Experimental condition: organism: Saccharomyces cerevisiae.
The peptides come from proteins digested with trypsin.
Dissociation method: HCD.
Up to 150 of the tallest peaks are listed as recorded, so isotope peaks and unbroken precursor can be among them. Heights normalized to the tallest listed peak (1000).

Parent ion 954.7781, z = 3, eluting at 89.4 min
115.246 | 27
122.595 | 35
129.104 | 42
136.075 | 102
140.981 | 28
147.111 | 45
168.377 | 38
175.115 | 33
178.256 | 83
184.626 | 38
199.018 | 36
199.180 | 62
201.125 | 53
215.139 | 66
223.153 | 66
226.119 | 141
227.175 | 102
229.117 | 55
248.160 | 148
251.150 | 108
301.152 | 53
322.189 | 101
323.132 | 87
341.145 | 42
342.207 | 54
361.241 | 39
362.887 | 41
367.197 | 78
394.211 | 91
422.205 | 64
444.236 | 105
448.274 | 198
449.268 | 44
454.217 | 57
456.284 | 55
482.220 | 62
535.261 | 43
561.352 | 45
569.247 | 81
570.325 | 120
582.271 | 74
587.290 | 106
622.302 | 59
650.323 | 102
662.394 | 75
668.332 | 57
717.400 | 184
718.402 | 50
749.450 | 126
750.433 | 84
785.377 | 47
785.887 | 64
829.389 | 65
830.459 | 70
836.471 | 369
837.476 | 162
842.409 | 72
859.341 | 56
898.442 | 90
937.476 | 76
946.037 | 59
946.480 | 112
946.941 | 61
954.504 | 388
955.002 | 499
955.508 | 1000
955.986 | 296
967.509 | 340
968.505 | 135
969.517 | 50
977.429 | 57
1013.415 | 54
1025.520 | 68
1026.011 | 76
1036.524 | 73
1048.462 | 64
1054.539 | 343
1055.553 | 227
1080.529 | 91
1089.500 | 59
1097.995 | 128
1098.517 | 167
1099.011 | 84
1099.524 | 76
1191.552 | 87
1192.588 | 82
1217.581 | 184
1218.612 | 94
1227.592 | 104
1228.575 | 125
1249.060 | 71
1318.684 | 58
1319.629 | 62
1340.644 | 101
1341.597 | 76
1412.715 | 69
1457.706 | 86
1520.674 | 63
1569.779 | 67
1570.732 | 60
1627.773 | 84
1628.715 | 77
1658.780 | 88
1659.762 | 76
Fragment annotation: 147.111 -> y1 | 248.160 -> y2 | 361.241 -> y3 | 448.274 -> y4 | 561.352 -> y5 | 662.394 -> y6 | 749.450 -> y7 | 836.471 -> y8 | 967.509 -> y9 | 1054.539 -> y10 | 1217.581 -> y11 | 1097.995 -> y20(2+) | 367.197 -> b4 | 482.220 -> b5 | 569.247 -> b6 | 668.332 -> b7 | 1036.524 -> y10-H2O | 1089.500 -> y20-NH3(2+) | 650.323 -> b7-H2O | 1628.715 -> b16-NH3 | 226.119 -> a3 | 136.075 -> immonium Y | 837.476 -> y8 iso1 | 968.505 -> y9 iso1 | 969.517 -> y9 iso2
Top candidate: D(-18.01)GVLDSVTDQDSKDSTYSMSSTLSLTK
Confidence: toss-up
Also possible: DGVLD(-18.01)SVTDQDSKDSTYSMSSTLSLTK (long shot); DGVLDS(-18.01)VTDQDSKDSTYSMSSTLSLTK (long shot)
Measured neutral mass: 2861.312 Da